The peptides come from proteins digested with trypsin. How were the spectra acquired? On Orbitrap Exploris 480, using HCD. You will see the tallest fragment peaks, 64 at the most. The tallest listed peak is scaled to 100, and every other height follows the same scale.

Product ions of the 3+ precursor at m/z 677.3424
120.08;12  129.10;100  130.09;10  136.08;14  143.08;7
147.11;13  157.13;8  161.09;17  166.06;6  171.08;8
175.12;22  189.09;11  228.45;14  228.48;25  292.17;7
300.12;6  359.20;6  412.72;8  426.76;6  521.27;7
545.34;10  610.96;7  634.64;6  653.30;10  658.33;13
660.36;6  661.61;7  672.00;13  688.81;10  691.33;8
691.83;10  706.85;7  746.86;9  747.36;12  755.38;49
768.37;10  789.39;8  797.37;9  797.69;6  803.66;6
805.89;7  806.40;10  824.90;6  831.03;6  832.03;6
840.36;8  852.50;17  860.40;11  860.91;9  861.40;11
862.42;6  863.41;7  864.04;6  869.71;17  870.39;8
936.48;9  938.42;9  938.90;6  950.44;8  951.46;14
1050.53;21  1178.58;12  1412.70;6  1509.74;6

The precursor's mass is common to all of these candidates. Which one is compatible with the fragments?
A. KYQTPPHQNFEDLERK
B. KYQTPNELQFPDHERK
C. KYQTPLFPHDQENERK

A

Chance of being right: 99%
Peak annotations:
120.08	imm(F)
129.10	y1-H2O
130.09	y1-NH3
136.08	imm(Y)
147.11	y1
292.17	b2
521.27	b4
545.34	y4
634.64	y15+++
658.33	y10++
660.36	y5
706.85	y11++
746.86	y12-NH3++
747.36	y12-NH3++ isotope
755.38	y12++
805.89	y13++
806.40	y13++ isotope
860.91	y14-H2O++
861.40	y14-NH3++
936.48	y7
951.46	y15++
1050.53	y8
1178.58	y9
1412.70	y11
1509.74	y12